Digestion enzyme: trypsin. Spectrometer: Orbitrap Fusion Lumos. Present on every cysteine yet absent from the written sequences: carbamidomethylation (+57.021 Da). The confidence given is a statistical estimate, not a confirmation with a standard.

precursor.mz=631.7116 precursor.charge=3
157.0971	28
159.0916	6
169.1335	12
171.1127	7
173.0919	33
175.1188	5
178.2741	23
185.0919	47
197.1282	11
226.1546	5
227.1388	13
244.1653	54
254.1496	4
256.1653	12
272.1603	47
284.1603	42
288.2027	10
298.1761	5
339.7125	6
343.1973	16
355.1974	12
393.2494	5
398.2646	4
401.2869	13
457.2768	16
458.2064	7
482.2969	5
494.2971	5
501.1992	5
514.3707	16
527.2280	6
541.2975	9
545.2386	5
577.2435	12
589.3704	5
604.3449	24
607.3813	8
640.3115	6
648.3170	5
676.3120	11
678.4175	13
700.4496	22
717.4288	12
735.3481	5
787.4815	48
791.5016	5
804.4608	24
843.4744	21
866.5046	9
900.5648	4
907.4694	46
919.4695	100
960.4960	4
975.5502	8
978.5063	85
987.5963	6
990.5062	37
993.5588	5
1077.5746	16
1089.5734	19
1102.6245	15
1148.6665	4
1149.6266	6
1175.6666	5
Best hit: PVPVTIALDSLSWLLLR (99%)
Modifications: none; Formula: C90H149N21O23; Theoretical neutral mass: 1892.1135 Da; Precursor error: -0.3 ppm; Cleavages seen: 14 of 16; Cleavage: one end was not made by the enzyme; Residues the ladder does not order: P1-V2, P3-V4
Assignments:
ion	m/z
immonium W	159.0916
a2	169.1335
y1	175.1188
b2	197.1282
y2	288.2027
internal PVT	298.1761
b4	393.2494
y3	401.2869
internal PVTIA	482.2969
b5	494.2971
y4	514.3707
b6-H2O	589.3704
b6	607.3813
b7	678.4175
y5	700.4496
y6	787.4815
b8	791.5016
y7	900.5648
b10-H2O	975.5502
y8	987.5963
b10	993.5588
y9	1102.6245
b12-H2O	1175.6666